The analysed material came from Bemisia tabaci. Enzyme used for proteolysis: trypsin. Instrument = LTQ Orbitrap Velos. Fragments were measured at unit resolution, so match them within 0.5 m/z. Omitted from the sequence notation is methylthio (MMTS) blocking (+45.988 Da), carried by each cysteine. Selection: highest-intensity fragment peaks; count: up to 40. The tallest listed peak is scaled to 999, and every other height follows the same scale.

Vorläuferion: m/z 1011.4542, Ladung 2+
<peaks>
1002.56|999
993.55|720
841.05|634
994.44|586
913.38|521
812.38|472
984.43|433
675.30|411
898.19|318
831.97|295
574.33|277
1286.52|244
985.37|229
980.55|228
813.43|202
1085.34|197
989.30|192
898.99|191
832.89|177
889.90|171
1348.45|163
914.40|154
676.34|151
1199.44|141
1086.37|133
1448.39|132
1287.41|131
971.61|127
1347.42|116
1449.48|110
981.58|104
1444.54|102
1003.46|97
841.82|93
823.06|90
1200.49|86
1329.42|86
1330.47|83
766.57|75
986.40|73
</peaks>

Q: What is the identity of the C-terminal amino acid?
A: R = arginine.

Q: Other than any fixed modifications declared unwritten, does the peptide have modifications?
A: Modifications to report: none.

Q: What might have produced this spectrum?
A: LLDCSGTSNTATHTSNTPR - confident, 99%

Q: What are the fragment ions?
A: y5 = 574.33; y6 = 675.30; y6 isotope = 676.34; y15++ = 766.57; y7 = 812.38; y7 isotope = 813.43; y16-H2O++ = 831.97; y16++ = 841.05; y17++ = 898.19; y8 = 913.38; y8 isotope = 914.40; y9 = 984.43; y9 isotope = 985.37; p-H2O++ = 1002.56; y10 = 1085.34; y10 isotope = 1086.37; y11 = 1199.44; y11 isotope = 1200.49; y12 = 1286.52; y12 isotope = 1287.41; b13-H2O = 1329.42; b13 = 1347.42; y14 = 1444.54